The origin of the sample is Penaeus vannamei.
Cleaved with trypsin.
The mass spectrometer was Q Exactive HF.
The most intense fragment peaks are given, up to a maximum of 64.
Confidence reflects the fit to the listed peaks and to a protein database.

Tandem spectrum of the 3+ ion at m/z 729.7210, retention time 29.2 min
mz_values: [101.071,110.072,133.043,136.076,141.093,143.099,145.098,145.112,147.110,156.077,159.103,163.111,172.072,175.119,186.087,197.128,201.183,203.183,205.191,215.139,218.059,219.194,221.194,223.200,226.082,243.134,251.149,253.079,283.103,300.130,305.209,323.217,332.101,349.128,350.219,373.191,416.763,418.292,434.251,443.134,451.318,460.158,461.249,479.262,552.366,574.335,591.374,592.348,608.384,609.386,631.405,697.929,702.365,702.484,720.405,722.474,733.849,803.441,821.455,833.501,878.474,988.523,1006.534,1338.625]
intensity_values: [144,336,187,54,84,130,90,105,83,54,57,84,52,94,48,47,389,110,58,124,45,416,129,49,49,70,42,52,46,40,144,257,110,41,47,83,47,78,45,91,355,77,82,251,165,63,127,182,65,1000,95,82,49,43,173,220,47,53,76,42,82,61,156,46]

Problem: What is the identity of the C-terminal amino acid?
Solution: Lysine, written K.

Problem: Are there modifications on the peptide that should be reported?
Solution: Yes. Mods: carbamidomethylation on C10 and an iTRAQ 8-plex tag on K17.

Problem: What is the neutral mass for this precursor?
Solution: Computed: 2186.141 Da. Method: (m/z − 1.00728) × 3.

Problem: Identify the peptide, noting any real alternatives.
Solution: EIVHIQTGQC(cam)GNQIGTK(itraq8)
Assignment confidence: 99%

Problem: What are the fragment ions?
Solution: immonium Q = 101.071, immonium H = 110.072, immonium C(cam) = 133.043, internal GN = 172.072, internal GQ = 186.087, a2 = 215.139, internal C(cam)G = 218.059, b2 = 243.134, internal HI = 251.149, internal GNQ = 300.130, internal C(cam)GN = 332.101, internal IVH = 350.219, y5-H2O^2+ = 416.763, y1 = 451.318, internal QC(cam)GN = 460.158, b4-H2O = 461.249, b4 = 479.262, y2 = 552.366, b5-H2O = 574.335, y3-H2O = 591.374, b5 = 592.348, y3 = 609.386, b6 = 720.405, y4 = 722.474, b7-H2O = 803.441, b7 = 821.455, y5-NH3 = 833.501, b8 = 878.474, b9-H2O = 988.523, b9 = 1006.534

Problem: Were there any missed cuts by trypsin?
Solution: None present.

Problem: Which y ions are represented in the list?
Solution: y1, y2, y3 and y4.

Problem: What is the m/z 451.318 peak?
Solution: The signal at m/z 451.318 corresponds to y1, namely the last residue (K), charge 1+.

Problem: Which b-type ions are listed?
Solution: b2, b4, b5, b6, b7, b8 and b9.